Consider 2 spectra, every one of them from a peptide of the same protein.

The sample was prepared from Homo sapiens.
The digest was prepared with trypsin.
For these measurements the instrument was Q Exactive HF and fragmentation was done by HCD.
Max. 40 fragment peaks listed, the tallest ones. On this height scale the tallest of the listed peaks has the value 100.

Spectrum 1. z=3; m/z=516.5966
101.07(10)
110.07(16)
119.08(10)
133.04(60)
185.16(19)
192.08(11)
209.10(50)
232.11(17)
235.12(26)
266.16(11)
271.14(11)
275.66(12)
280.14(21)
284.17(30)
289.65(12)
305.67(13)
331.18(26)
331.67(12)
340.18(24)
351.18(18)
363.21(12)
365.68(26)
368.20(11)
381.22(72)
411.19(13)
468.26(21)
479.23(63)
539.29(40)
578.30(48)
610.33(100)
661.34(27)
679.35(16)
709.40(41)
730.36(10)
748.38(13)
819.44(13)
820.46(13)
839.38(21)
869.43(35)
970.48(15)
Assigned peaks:
284.17 y2
381.22 y3
468.26 y4
539.29 y5
610.33 y6
305.67 y6(2+)
709.40 y7
869.43 y8
970.48 y9
209.10 b2
280.14 b3
351.18 b4
479.23 b5
578.30 b6
289.65 b6(2+)
679.35 b7
340.18 b7(2+)
839.38 b8
266.16 y2-H2O
363.21 y3-H2O
730.36 y14-NH3(2+)
661.34 b7-H2O
331.18 b7-H2O(2+)
411.19 b8-H2O(2+)
235.12 int(PH)
271.14 int(AAQ)
101.07 immonium Q
110.07 immonium H
133.04 immonium C(cam)
Leading candidate: AHAAQVTC(cam)VAASPHK - 99%

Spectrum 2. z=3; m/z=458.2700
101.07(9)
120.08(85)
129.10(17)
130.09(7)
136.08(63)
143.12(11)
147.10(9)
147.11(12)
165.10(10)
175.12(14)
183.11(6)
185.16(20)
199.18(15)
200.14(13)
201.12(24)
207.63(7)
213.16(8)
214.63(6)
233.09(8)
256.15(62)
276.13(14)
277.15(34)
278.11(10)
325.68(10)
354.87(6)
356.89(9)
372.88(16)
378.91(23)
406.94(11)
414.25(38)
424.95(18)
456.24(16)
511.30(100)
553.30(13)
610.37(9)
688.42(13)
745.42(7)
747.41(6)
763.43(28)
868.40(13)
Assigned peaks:
175.12 y1
414.25 y4
207.63 y4(2+)
511.30 y5
256.15 y5(2+)
610.37 y6
456.24 b4
553.30 b5
277.15 b5(2+)
325.68 b6(2+)
763.43 b7
745.42 b7-H2O
185.16 int(LV-CO)
213.16 int(LV)
Leading candidate: KETPPPLVPPAAR - 99%

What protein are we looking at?
Methylosome protein WDR77 (WDR77, Q9BQA1).

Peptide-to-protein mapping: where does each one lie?
KETPPPLVPPAAR (3-15), AHAAQVTCVAASPHK (165-179).

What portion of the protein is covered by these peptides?
Coverage = 28/342 residues = 8%.